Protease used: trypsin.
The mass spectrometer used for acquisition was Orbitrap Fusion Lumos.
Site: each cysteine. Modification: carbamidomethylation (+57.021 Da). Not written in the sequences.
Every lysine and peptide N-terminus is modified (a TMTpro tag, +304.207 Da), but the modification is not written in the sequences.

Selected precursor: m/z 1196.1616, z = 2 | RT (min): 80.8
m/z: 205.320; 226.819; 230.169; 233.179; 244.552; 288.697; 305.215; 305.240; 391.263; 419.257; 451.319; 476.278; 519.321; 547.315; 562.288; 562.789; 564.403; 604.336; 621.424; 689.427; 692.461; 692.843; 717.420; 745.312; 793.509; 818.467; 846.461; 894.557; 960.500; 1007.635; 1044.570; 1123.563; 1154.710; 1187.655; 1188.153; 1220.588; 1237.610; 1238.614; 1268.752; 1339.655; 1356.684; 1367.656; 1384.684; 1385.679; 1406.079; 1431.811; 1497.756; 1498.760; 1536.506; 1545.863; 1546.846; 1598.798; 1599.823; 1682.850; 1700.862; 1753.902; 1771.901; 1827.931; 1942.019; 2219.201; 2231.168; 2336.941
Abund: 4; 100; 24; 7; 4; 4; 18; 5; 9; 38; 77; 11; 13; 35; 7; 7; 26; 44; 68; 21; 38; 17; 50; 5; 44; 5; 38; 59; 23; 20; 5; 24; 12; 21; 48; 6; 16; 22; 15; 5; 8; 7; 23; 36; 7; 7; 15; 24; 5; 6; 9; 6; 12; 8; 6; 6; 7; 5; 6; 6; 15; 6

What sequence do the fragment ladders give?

Precursor at m/z 1196.1616 and 2+, hence neutral mass 2390.309 Da.

y ladder (C-terminus first), start = water + proton (19.018):
y1 451.319: +432.301 = K(+304.21)
y2 564.403: +113.084 = L/I
y3 621.424: +57.021 = G
y4 692.461: +71.037 = A
y5 793.509: +101.048 = T
y6 894.557: +101.048 = T
y7 1007.635: +113.078 = L/I
y8 1154.710: +147.075 = F
y9 1268.752: +114.042 = N
y10 1431.811: +163.059 = Y
y11 1545.863: +114.052 = N
Gap between the last y ion and the whole peptide (MH+): 845.45 = a gap, left open

b ladder from the N-terminus, baseline proton = 1.007:
b1 419.257: +418.250 = N with the terminal +304.21
b2 476.278: +57.021 = G
b3 547.315: +71.037 = A
b4 604.336: +57.021 = G
b5 717.420: +113.084 = L/I
b6 846.461: +129.041 = E
b7 960.500: +114.039 = N
b8 1123.563: +163.063 = Y
b9 1237.610: +114.047 = N
b10 1384.684: +147.074 = F
b11 1497.756: +113.072 = L/I
b12 1598.798: +101.042 = T

This spectrum was matched to NGAGIENYNFITTAGLK, which has a computed mass of 2390.309 Da. The ladders do not distinguish L from I.

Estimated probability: 99%
Explained peaks: 305.215 (intact tag), 391.263 (a1+), 419.257 (b1+), 451.319 (y1+), 476.278 (b2+), 519.321 (a3+), 547.315 (b3+), 564.403 (y2+), 604.336 (b4+), 621.424 (y3+), 689.427 (a5+), 692.461 (y4+), 717.420 (b5+), 793.509 (y5+), 818.467 (a6+), 846.461 (b6+), 894.557 (y6+), 960.500 (b7+), 1007.635 (y7+), 1123.563 (b8+), 1154.710 (y8+), 1187.655 (parent-NH3++), 1188.153 (parent-NH3++ isotope), 1220.588 (b9-NH3+), 1237.610 (b9+), 1238.614 (b9+ isotope), 1268.752 (y9+), 1356.684 (a10+), 1367.656 (b10-NH3+), 1384.684 (b10+), 1385.679 (b10+ isotope), 1431.811 (y10+), 1497.756 (b11+), 1498.760 (b11+ isotope), 1545.863 (y11+), 1598.798 (b12+), 1827.931 (b15+)